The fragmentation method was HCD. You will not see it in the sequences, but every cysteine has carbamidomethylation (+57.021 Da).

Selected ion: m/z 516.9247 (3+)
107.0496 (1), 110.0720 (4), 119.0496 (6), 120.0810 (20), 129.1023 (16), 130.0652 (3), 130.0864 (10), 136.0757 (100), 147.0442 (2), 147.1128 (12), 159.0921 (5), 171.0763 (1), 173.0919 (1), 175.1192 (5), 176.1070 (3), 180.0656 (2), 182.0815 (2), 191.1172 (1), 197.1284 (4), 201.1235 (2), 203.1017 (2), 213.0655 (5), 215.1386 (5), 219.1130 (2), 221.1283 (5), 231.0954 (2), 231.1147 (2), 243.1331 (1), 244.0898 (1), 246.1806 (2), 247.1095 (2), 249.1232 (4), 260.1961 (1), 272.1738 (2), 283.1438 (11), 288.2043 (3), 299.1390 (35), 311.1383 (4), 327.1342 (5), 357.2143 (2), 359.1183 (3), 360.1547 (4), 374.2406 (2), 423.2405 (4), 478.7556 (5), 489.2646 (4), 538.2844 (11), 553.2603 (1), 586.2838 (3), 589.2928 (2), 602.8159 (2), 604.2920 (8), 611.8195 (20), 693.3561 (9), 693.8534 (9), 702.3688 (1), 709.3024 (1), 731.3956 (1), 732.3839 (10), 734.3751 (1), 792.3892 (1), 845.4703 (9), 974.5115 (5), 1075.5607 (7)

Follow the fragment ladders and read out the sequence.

The 3+ precursor at m/z 516.9247 corresponds to a neutral mass of 1547.752 Da.

y ladder, read from the C-terminal end, beginning with water plus a proton (19.018):
y1 147.1128: +128.0950 = K
y2 246.1806: +99.0678 = V
y3 374.2406: +128.0600 = Q
y4 489.2646: +115.0240 = D
y5 604.2920: +115.0274 = D
y6 732.3839: +128.0919 = K
y7 845.4703: +113.0864 = L/I
y8 974.5115: +129.0412 = E
y9 1075.5607: +101.0492 = T
Interval from the last y ion to the full peptide (MH+): 473.20 = residues left unassigned

Partial sequence: {473.20}TELKDDQVK. I and L are not distinguished.

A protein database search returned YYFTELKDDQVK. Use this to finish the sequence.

473.20 = YYF (calculated 473.195)
Calculated mass 1547.751 Da; observed 1547.752 Da.

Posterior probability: 99%
Annotated peaks:
imm. F 120.08
y1-H2O 129.10
y1-NH3 130.09
imm. Y 136.08
y1 147.11
int. TE-CO 203.10
int. EL-CO 215.14
int. FT-CO 221.13
int. TE 231.10
int. FT-H2O 231.11
int. EL 243.13
y2 246.18
int. FT 249.12
int. YF-CO 283.14
a2 299.14
int. YF 311.14
b2 327.13
y3-NH3 357.21
int. DDQ 359.12
y3 374.24
y7^2 423.24
y8-H2O^2 478.76
y4 489.26
y9^2 538.28
y5-H2O 586.28
y10-H2O^2 602.82
y5 604.29
y10^2 611.82
y11^2 693.36
y11^2 13C 693.85
y6 732.38
y7 845.47
y8 974.51
y9 1075.56